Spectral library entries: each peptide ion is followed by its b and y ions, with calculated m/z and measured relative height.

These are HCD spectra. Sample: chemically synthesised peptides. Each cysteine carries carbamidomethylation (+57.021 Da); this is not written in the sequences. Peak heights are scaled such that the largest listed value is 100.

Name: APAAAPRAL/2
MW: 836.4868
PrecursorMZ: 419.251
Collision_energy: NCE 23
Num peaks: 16
132.102 7 y1
169.097 26 b2
240.134 13 b3
264.169 1 y5++
311.171 11 b4
318.185 9 b7++
335.206 1 y7++
353.703 12 b8++
382.208 6 b5
383.732 100 y8++
456.293 24 y4
527.330 23 y5
598.367 29 y6
669.404 51 y7
706.399 12 b8
766.457 4 y8

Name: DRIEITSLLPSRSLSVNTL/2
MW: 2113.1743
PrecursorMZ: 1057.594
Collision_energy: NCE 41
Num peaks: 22
132.102 5 y1
233.150 14 y2
272.135 63 b2
347.193 5 y3
514.262 54 b4
627.346 14 b5
691.394 16 b12++
728.394 7 b6
734.910 8 b13++
815.426 25 b7
884.502 9 b16++
928.510 55 b8
941.523 10 b17++
976.542 9 y9
992.047 14 b18++
1000.081 78 y18++
1041.594 100 b9
1073.595 60 y10
1186.679 23 y11
1299.763 6 y12
1386.795 12 y13
1487.843 13 y14

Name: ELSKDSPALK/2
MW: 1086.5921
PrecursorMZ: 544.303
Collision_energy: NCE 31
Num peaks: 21
147.113 90 y1
243.134 29 b2
260.197 39 y2
330.166 4 b3
331.234 6 y3
379.190 3 b7++
379.724 16 y7++
423.240 86 y8++
428.287 31 y4
458.261 4 b4
479.782 41 y9++
515.319 47 y5
573.288 12 b5
630.346 76 y6
660.320 8 b6
757.373 1 b7
758.441 28 y7
828.410 23 b8
845.473 100 y8
941.494 15 b9
958.557 3 y9

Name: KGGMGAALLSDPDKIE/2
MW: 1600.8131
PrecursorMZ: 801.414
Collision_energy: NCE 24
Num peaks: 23
148.060 1 y1
186.124 2 b2
261.145 6 y2
374.186 2 b4
389.239 9 y3
502.244 5 b6
573.281 8 b7
601.319 51 y5
671.345 21 b14++
686.365 15 b8
716.346 3 y6
727.887 100 b15++
737.366 4 y15++
799.449 17 b9
803.378 8 y7
886.482 8 b10
916.462 6 y8
1001.508 70 b11
1029.546 3 y9
1100.583 2 y10
1213.588 15 b13
1228.642 2 y12
1473.725 4 y15

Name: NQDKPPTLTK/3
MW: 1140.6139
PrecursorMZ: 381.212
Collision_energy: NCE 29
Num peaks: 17
147.113 24 y1
181.126 1 y3++
243.109 13 b2
248.160 41 y2
280.176 8 y5++
328.703 29 y6++
358.136 3 b3
361.245 35 y3
392.750 15 y7++
450.263 12 y8++
462.292 31 y4
486.231 1 b4
514.293 1 y9++
559.345 52 y5
583.283 1 b5
656.398 100 y6
784.493 3 y7

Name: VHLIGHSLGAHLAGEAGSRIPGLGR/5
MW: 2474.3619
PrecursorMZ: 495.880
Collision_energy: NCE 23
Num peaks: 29
237.135 38 b2
250.153 6 y5++
329.191 18 b10+++
329.195 18 b6++
350.219 5 b3
372.711 7 b7++
374.877 15 b11+++
412.572 21 b12+++
436.251 28 b13+++
451.925 13 y14+++
455.258 4 b14+++
456.772 11 y9++
457.764 3 b9++
492.291 100 y10++
493.283 13 b10++
497.611 3 y15+++
498.272 14 b15+++
499.299 18 y5
521.951 4 b16+++
540.297 17 y17+++
540.958 4 b17+++
556.812 8 y11++
561.812 35 b11++
577.992 16 y18+++
585.323 81 y12++
607.003 29 y19+++
620.841 69 y13++
671.696 6 y21+++
677.383 15 y14++

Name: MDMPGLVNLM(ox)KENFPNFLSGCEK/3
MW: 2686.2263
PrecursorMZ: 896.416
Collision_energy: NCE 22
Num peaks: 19
247.075 46 b2
378.115 28 b3
526.247 35 y9++
645.273 12 b6
744.342 9 b7
745.346 26 b13++
785.372 12 y13++
818.880 48 b14++
840.392 87 y7
858.890 14 y14++
867.407 21 b15++
971.469 8 b9
972.453 36 y16++
1021.987 34 y17++
1051.488 62 y9
1107.040 16 y19++
1155.567 100 y20++
1221.087 9 y21++
1278.600 11 y22++